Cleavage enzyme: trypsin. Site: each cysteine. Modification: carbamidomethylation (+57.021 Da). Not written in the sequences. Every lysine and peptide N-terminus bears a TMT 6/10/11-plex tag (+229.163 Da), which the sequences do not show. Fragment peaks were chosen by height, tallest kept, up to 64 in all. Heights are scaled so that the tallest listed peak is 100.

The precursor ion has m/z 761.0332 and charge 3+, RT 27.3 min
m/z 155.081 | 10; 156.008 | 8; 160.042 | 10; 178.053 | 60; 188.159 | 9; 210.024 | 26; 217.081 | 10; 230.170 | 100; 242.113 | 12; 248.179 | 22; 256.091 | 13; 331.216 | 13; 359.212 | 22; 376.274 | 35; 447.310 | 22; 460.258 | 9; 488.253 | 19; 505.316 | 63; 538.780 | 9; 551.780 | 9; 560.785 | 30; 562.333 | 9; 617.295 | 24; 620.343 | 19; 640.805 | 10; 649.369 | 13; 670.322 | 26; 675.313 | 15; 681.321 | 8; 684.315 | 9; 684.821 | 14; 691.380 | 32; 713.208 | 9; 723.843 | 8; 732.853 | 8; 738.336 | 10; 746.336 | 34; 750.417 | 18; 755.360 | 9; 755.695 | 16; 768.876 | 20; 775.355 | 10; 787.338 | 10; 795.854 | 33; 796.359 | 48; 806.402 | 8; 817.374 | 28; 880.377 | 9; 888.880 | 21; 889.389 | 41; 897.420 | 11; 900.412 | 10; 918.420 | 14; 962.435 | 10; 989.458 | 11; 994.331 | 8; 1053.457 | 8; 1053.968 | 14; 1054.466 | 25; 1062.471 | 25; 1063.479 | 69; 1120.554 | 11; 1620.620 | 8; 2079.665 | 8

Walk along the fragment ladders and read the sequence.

Precursor record: m/z 761.0332 | charge 3+ | neutral mass 2280.078 Da.

Reading from the C-terminal end, the y series starts at water plus a proton (19.018):
y1 376.274: +357.256 = K(+229.16)
y2 505.316: +129.042 = E
y3 620.343: +115.027 = D
y4 691.380: +71.037 = A
y5 806.402: +115.022 = D
Remainder from the last y ion to MH+: 1474.68 = an unassigned stretch

b series | from N-terminus | start H+ (1.007):
b1 359.212: +358.205 = E with the terminal +229.16
b2 488.253: +129.041 = E
b3 617.295: +129.042 = E
b4 746.336: +129.041 = E
b5 817.374: +71.038 = A
b6 918.420: +101.046 = T
b7 989.458: +71.038 = A

The complement of y 806.402 lies 486.23 from b 989.458: an unassigned stretch

Together the steps give EEEEATA{486.23}DADEK, with each open stretch written as its mass.

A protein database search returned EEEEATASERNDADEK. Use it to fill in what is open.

SERN accounts for the 486.23 gap (calc. 486.219).
The peptide's calculated mass is 2280.076 Da.

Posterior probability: 0.99
Matched peaks:
- 376.274: y1
- 505.316: y2
- 620.343: y3
- 691.380: y4
- 806.402: y5
- 538.780: y7(2+)
- 732.853: y11(2+)
- 897.420: y14(2+)
- 359.212: b1
- 488.253: b2
- 617.295: b3
- 746.336: b4
- 817.374: b5
- 918.420: b6
- 989.458: b7
- 681.321: b10(2+)
- 738.336: b11(2+)
- 795.854: b12(2+)
- 888.880: b14(2+)
- 900.412: b6-H2O
- 787.338: b12-NH3(2+)
- 880.377: b14-NH3(2+)
- 331.216: a1
- 460.258: a2
- 755.360: precursor-NH3(3+)
- 230.170: tag ion
- 755.695: precursor-NH3(3+) isotope
- 796.359: b12(2+) isotope
- 889.389: b14(2+) isotope